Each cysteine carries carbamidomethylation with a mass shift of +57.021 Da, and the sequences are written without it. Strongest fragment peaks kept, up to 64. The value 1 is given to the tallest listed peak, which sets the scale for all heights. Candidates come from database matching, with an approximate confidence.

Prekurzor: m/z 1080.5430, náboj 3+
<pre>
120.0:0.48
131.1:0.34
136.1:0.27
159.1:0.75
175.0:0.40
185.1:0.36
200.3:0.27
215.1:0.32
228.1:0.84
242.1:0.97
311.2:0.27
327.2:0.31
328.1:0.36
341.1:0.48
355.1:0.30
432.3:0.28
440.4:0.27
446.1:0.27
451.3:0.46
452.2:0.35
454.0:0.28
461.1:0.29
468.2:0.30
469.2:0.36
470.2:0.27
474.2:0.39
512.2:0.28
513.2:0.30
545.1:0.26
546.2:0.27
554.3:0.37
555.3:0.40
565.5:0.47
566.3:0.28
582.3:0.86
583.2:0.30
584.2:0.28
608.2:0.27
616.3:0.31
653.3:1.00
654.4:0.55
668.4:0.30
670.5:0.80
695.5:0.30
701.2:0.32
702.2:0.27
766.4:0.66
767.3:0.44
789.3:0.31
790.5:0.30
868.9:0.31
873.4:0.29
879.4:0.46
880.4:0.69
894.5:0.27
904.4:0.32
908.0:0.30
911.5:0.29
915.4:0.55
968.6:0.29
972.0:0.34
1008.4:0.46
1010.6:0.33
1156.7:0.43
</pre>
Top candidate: IQLNIIDTPGFGDSLDNSPSFEIISDYIR
Match confidence: almost certain
Alternative assignments: none
Formula: C145H223N35O49 | Calculated monoisotopic mass: 3238.6034 Da | Precursor error: +1.2 ppm | Intensity explained: 40% | Bond coverage: 14 of 28 | Protein match: Cell division control protein 11 (CDC11, P32458) | Protein positions: 83-111 | Protein's organism: Saccharomyces cerevisiae | Order taken from the database: I1-Q2, D7-T8, P9-S18, P19-F21, Y27-I28
Identified fragments: {"175.0": "y1+", "451.3": "y3+", "566.3": "y4+", "653.3": "y5+", "766.4": "y6+", "879.4": "y7+", "440.4": "y7++", "1008.4": "y8+", "670.5": "y11++", "242.1": "b2+", "355.1": "b3+", "469.2": "b4+", "582.3": "b5+", "695.5": "b6+", "911.5": "b8+", "894.5": "b8-NH3+", "327.2": "a3+", "120.0": "immonium F", "136.1": "immonium Y", "583.2": "b5+ isotope", "654.4": "y5+ isotope"}

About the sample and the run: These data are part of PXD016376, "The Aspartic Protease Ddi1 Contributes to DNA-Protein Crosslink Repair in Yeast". The specimen is from Saccharomyces cerevisiae. Recorded for this sample: material: chromatin fraction. Protease for the digest: trypsin. MS2 spectra: HCD, acquired on Orbitrap Fusion. The fragment scans are low resolution (about ±0.5 m/z).